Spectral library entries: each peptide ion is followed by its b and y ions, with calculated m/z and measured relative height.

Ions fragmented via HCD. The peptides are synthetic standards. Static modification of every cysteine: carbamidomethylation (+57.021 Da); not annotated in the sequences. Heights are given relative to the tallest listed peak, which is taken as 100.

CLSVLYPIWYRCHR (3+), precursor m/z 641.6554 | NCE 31
> mz:175.119 int:10 <y1+>
> mz:274.122 int:15 <b2+>
> mz:361.154 int:9 <b3+>
> mz:594.298 int:15 <y8++>
> mz:675.830 int:22 <y9++>
> mz:732.372 int:40 <y10++>
> mz:781.906 int:19 <y11++>
> mz:825.422 int:100 <y12++>
> mz:881.964 int:6 <y13++>

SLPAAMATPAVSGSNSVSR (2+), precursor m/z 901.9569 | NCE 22
> mz:262.151 int:2 <y2+>
> mz:369.213 int:2 <b4+>
> mz:440.250 int:7 <b5+>
> mz:571.291 int:7 <b6+>
> mz:642.328 int:11 <b7+>
> mz:706.348 int:4 <y7+>
> mz:717.854 int:1 <y15++>
> mz:743.376 int:23 <b8+>
> mz:793.380 int:12 <y8+>
> mz:801.899 int:100 <y17++>
> mz:892.448 int:4 <y9+>
> mz:1010.534 int:5 <b11+>
> mz:1060.538 int:69 <y11+>
> mz:1097.566 int:1 <b12+>
> mz:1161.586 int:26 <y12+>
> mz:1232.623 int:17 <y13+>
> mz:1363.663 int:10 <y14+>
> mz:1434.701 int:3 <y15+>

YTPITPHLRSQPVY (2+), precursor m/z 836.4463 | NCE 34
> mz:182.081 int:3 <y1+>
> mz:265.118 int:10 <b2+>
> mz:281.150 int:3 <y2+>
> mz:362.171 int:2 <b3+>
> mz:378.202 int:13 <y3+>
> mz:475.255 int:2 <b4+>
> mz:500.272 int:9 <y8++>
> mz:548.799 int:8 <y9++>
> mz:576.303 int:1 <b5+>
> mz:599.322 int:5 <y10++>
> mz:704.391 int:8 <y12++>
> mz:749.394 int:7 <y6+>
> mz:754.915 int:1 <y13++>
> mz:862.478 int:9 <y7+>
> mz:999.537 int:10 <y8+>
> mz:1096.590 int:100 <y9+>
> mz:1197.637 int:30 <y10+>
> mz:1294.690 int:3 <b11+>
> mz:1310.722 int:7 <y11+>
> mz:1407.774 int:22 <y12+>

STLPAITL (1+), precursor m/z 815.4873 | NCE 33
> mz:189.087 int:5 <b2+>
> mz:233.150 int:15 <y2+>
> mz:302.171 int:11 <b3+>
> mz:346.234 int:12 <y3+>
> mz:399.224 int:13 <b4+>
> mz:470.261 int:40 <b5+>
> mz:514.324 int:100 <y5+>
> mz:583.345 int:12 <b6+>
> mz:627.408 int:8 <y6+>
> mz:684.393 int:4 <b7+>

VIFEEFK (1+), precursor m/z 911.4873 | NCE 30
> mz:147.113 int:35 <y1+>
> mz:213.160 int:71 <b2+>
> mz:294.181 int:67 <y2+>
> mz:360.228 int:36 <b3+>
> mz:423.224 int:34 <y3+>
> mz:489.271 int:34 <b4+>
> mz:552.266 int:46 <y4+>
> mz:618.313 int:40 <b5+>
> mz:699.335 int:100 <y5+>
> mz:812.419 int:19 <y6+>

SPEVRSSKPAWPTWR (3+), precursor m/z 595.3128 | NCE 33
> mz:175.119 int:9 <y1+>
> mz:185.092 int:7 <b2+>
> mz:280.153 int:8 <y4++>
> mz:314.135 int:5 <b3+>
> mz:361.198 int:2 <y2+>
> mz:373.193 int:3 <y5++>
> mz:413.203 int:2 <b4+>
> mz:436.235 int:5 <b8++>
> mz:457.238 int:16 <y7++>
> mz:462.246 int:8 <y3+>
> mz:484.762 int:6 <b9++>
> mz:520.280 int:7 <b10++>
> mz:521.285 int:2 <y8++>
> mz:559.299 int:100 <y4+>
> mz:569.304 int:3 <b5+>
> mz:613.320 int:10 <b11++>
> mz:656.336 int:2 <b6+>
> mz:686.368 int:2 <y11++>
> mz:735.902 int:4 <y12++>
> mz:743.368 int:5 <b7+>
> mz:745.378 int:30 <y5+>
> mz:800.423 int:9 <y13++>
> mz:816.415 int:17 <y6+>
> mz:848.950 int:3 <y14++>
> mz:871.463 int:33 <b8+>
> mz:913.468 int:21 <y7+>
> mz:1039.553 int:4 <b10+>
> mz:1041.563 int:4 <y8+>
> mz:1225.632 int:2 <b11+>

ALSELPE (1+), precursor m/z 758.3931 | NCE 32
> mz:185.128 int:21 <b2+>
> mz:245.113 int:100 <y2+>
> mz:272.160 int:11 <b3+>
> mz:358.197 int:10 <y3+>
> mz:401.203 int:51 <b4+>
> mz:514.287 int:8 <b5+>

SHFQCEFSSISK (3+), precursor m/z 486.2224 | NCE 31
> mz:147.113 int:22 <y1+>
> mz:225.098 int:44 <b2+>
> mz:234.145 int:54 <y2+>
> mz:250.616 int:12 <b4++>
> mz:330.632 int:8 <b5++>
> mz:334.684 int:5 <y6++>
> mz:347.229 int:16 <y3+>
> mz:372.167 int:40 <b3+>
> mz:395.153 int:2 <b6++>
> mz:434.261 int:33 <y4+>
> mz:468.687 int:1 <b7++>
> mz:479.221 int:2 <y8++>
> mz:500.225 int:56 <b4+>
> mz:521.293 int:100 <y5+>
> mz:660.256 int:31 <b5+>
> mz:668.361 int:94 <y6+>
> mz:789.298 int:36 <b6+>
> mz:797.404 int:13 <y7+>
> mz:936.367 int:2 <b7+>
> mz:957.435 int:2 <y8+>

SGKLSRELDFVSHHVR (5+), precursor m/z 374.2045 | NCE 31
> mz:145.061 int:4 <b2+>
> mz:175.119 int:26 <y1+>
> mz:206.127 int:10 <y3++>
> mz:237.140 int:6 <b5++>
> mz:253.477 int:2 <b7+++>
> mz:273.156 int:5 <b3+>
> mz:274.187 int:23 <y2+>
> mz:274.656 int:52 <y4++>
> mz:315.190 int:7 <b6++>
> mz:318.172 int:88 <y5++>
> mz:329.514 int:1 <b9+++>
> mz:367.706 int:28 <y6++>
> mz:379.711 int:18 <b7++>
> mz:386.240 int:7 <b4+>
> mz:411.246 int:100 <y3+>
> mz:436.253 int:10 <b8++>
> mz:441.241 int:8 <y7++>
> mz:473.272 int:1 <b5+>
> mz:493.767 int:51 <b9++>
> mz:494.592 int:2 <y12+++>
> mz:498.754 int:1 <y8++>
> mz:532.286 int:4 <y13+++>
> mz:548.305 int:13 <y4+>
> mz:567.301 int:3 <b10++>
> mz:629.373 int:2 <b6+>
> mz:635.337 int:23 <y5+>
> mz:734.406 int:2 <y6+>
> mz:758.416 int:3 <b7+>
> mz:986.527 int:8 <b9+>

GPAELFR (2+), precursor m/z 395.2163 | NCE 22
> mz:155.081 int:44 <b2+>
> mz:175.119 int:5 <y1+>
> mz:226.119 int:20 <b3+>
> mz:318.179 int:2 <y5++>
> mz:322.187 int:17 <y2+>
> mz:355.161 int:8 <b4+>
> mz:366.706 int:51 <y6++>
> mz:435.271 int:35 <y3+>
> mz:468.245 int:3 <b5+>
> mz:564.314 int:47 <y4+>
> mz:635.351 int:100 <y5+>

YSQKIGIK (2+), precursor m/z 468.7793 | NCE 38
> mz:147.113 int:95 <y1+>
> mz:251.103 int:17 <b2+>
> mz:260.197 int:18 <y2+>
> mz:317.218 int:78 <y3+>
> mz:379.161 int:4 <b3+>
> mz:387.248 int:22 <y7++>
> mz:430.302 int:92 <y4+>
> mz:507.256 int:4 <b4+>
> mz:558.397 int:71 <y5+>
> mz:620.340 int:6 <b5+>
> mz:677.362 int:16 <b6+>
> mz:686.456 int:25 <y6+>
> mz:773.488 int:100 <y7+>

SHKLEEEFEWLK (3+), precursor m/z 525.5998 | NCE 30
> mz:147.113 int:100 <y1+>
> mz:225.098 int:64 <b2+>
> mz:260.197 int:49 <y2+>
> mz:353.193 int:6 <b3+>
> mz:361.697 int:13 <y5++>
> mz:362.685 int:23 <b6++>
> mz:427.206 int:37 <b7++>
> mz:446.276 int:48 <y3+>
> mz:466.277 int:15 <b4+>
> mz:500.740 int:18 <b8++>
> mz:565.262 int:24 <b9++>
> mz:575.319 int:70 <y4+>
> mz:595.320 int:15 <b5+>
> mz:675.851 int:50 <y10++>
> mz:714.843 int:6 <b11++>
> mz:722.387 int:100 <y5+>
> mz:724.362 int:17 <b6+>
> mz:744.380 int:8 <y11++>
> mz:851.430 int:44 <y6+>
> mz:853.405 int:24 <b7+>
> mz:980.472 int:29 <y7+>
> mz:1000.473 int:7 <b8+>
> mz:1129.516 int:25 <b9+>

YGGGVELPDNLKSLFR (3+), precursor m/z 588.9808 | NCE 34
> mz:175.119 int:7 <y1+>
> mz:221.092 int:28 <b2+>
> mz:278.114 int:9 <b3+>
> mz:322.187 int:5 <y2+>
> mz:335.135 int:13 <b4+>
> mz:434.203 int:3 <b5+>
> mz:435.271 int:4 <y3+>
> mz:439.266 int:10 <y7++>
> mz:496.780 int:6 <y8++>
> mz:522.303 int:25 <y4+>
> mz:545.306 int:100 <y9++>
> mz:563.246 int:2 <b6+>
> mz:601.848 int:31 <y10++>
> mz:650.398 int:19 <y5+>
> mz:666.370 int:14 <y11++>
> mz:715.904 int:4 <y12++>
> mz:744.414 int:3 <y13++>
> mz:763.482 int:6 <y6+>
> mz:772.925 int:6 <y14++>
> mz:801.436 int:12 <y15++>
> mz:877.525 int:13 <y7+>
> mz:992.552 int:9 <y8+>
> mz:1089.605 int:92 <y9+>
> mz:1202.689 int:9 <y10+>
> mz:1331.732 int:7 <y11+>